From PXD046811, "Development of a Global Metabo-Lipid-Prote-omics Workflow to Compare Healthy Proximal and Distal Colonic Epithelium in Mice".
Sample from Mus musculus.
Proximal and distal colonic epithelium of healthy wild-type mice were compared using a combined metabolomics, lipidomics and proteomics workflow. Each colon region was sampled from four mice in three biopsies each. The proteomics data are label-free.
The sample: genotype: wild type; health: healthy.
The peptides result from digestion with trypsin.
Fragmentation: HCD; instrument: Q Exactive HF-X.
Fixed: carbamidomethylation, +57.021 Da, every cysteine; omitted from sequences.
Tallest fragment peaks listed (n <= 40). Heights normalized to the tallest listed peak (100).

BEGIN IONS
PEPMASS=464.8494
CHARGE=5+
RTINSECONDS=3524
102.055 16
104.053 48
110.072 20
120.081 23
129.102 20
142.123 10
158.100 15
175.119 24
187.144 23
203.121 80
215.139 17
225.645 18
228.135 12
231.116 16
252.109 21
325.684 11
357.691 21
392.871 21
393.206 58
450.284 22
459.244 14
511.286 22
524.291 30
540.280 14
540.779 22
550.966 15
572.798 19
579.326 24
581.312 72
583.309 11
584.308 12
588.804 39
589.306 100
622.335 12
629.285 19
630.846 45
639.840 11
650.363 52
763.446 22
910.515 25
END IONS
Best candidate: INLEAEPQEFKPIGTAHNRR, probability 60% / something else, probability 40%
Matched peaks:
175.119: y1
120.081: Imm-F
511.286: y9 2+
110.072: Imm-H
102.055: Imm-E
550.966: y14 3+
228.135: b2
Another precursor seems to contribute: MVNHFIAEFKR, 3+, precursor 464.58. Ions: b2 231.116, y3 450.284, y4 579.326, b5 629.285, y5 650.363, y6 763.446, y7 910.515